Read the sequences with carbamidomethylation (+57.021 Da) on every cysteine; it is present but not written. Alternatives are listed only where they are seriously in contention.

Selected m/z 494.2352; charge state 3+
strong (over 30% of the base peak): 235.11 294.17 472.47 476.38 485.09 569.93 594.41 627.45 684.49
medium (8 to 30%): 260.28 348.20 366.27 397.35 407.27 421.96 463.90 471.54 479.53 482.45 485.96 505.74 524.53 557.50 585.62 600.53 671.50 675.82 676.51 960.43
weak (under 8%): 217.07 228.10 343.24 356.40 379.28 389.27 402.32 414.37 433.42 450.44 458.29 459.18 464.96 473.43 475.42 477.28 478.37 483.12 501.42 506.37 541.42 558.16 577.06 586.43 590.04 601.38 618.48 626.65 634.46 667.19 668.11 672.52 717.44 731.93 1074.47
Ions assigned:
294.17 → y2 +FK
505.74 → y8²⁺
541.42 → y9²⁺ +A
569.93 → y10²⁺ +G
627.45 → y11²⁺ +D
684.49 → y12²⁺ +N
228.10 → b2 +IN
343.24 → b3 +D
421.96 → b8²⁺
471.54 → b9²⁺ +V
594.41 → b11²⁺ +MD
585.62 → b11-H2O²⁺ or b11-NH3²⁺
Suggested sequence: INDGAFSHVMDFK
Assignment confidence: 0.99
Mods: none
Mass error: +1.4 ppm
Backbone bonds with an ion: 8 of 12
Taxon: Bacillus subtilis
Order taken from the database: F6-H8, M10-D11, F12-K13

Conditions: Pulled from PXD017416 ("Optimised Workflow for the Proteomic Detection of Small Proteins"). The sample was sourced from Bacillus subtilis subsp. subtilis str. 168. Cells sonicated; optional small-protein enrichment on 8.5 nm pore styrene-divinylbenzene resin; TCEP/iodoacetamide; digestion with trypsin, Lys-C or Arg-C (RapiGest in main experiment); C18 tips; nanoLC C18 20 cm; top20 CID on Orbitrap Elite or top10 HCD on Q Exactive. Sample details: strain: 168 trp+; material: cells; extract: Lys-C digest; method: LTQ Orbitrap Elite, CID. Digested with trypsin. Fragmentation method: CID. Expect fragment mass errors of up to 0.5 m/z.